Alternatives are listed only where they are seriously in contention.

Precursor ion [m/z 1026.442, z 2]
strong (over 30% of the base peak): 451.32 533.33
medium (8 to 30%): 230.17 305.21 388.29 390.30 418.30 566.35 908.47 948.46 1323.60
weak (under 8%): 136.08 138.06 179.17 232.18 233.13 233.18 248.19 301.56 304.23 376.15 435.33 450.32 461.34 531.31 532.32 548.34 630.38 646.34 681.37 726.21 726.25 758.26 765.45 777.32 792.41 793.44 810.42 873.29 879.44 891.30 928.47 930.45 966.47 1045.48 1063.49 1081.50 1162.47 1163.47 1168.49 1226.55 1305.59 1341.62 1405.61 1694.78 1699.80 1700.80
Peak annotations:
- 136.08: Imm-Y
- 305.21: cleaved tag
- 376.15: DPY internal
- 390.30: a1
- 418.30: b1
- 451.32: y1
- 533.33: b2
- 548.34: y2-H2O
- 566.35: y2
- 630.38: b3
- 681.37: y3
- 765.45: a4
- 792.41: y4-H2O
- 793.44: b4
- 810.42: y4
- 879.44: y5-H3PO4
- 908.47: b5
Sequences that fit:
1) [+304.2071]-LDPYDS[+79.9663]S[+79.9663]EDDK[+304.2071] (prob. 0.90)
2) [+304.2071]-LDPY[+79.9663]DSS[+79.9663]EDDK[+304.2071] (prob. 0.05)
Chemical formula: C69[13C]14H130N14[15N]4O37P2; Explained intensity: 65%; Backbone bonds with an ion: 9 of 10; Protein: Septin-4 (Septin4, P28661); Organism: Mus musculus; Measured neutral mass: 2050.869 Da; Residues whose order the peaks leave open: none

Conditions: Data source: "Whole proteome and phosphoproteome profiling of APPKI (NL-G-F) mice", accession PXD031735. Sample from Mus musculus. Sample conditions: material: brain. Digest: trypsin. Which instrument and fragmentation? Q Exactive HF and HCD.